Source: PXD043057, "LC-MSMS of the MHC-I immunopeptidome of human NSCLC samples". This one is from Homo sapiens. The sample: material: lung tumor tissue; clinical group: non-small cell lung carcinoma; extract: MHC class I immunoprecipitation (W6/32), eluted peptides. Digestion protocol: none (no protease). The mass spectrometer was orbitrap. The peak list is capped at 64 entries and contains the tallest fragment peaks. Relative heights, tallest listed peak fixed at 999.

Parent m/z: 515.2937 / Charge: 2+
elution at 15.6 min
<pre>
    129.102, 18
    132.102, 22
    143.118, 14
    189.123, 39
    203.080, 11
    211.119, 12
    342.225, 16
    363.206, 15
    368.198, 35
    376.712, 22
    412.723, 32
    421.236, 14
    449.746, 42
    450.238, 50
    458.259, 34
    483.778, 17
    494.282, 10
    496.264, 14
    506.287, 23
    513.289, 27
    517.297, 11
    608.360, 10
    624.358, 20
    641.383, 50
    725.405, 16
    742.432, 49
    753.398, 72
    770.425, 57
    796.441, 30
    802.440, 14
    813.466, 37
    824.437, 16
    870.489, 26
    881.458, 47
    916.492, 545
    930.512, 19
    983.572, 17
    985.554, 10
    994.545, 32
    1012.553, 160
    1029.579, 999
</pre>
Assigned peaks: y(1) at 132.102 | y(2) at 189.123 | y(5) at 517.297 | y(7) at 802.440 | b(4) at 513.289 | b(5) at 641.383 | b(6) at 770.425 | b(7)++ at 421.236 | b(8)++ at 449.746 | b(2)-NH3 at 211.119 | b(4)-NH3 at 496.264 | b(5)-NH3 at 624.358 | b(6)-NH3 at 753.398 | b(6)-H2O++ at 376.712 | b(7)-NH3 at 824.437 | b(7)-NH3++ at 412.723 | b(8)-NH3 at 881.458 | a(6) at 742.432 | parent-H2O++ at 506.287 | parent at 1029.579
Likeliest peptide: ARREKEAGL - 99%
Modifications: none; Chemical formula: C42H76N16O14; Matched intensity: 58%; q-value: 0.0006; Source protein: Ubiquitin conjugation factor E4 A (UBE4A, Q14139); Position in protein: 828-836; Measured neutral mass: 1028.573 Da; Order not shown by the fragments: A1-R2, R3-E4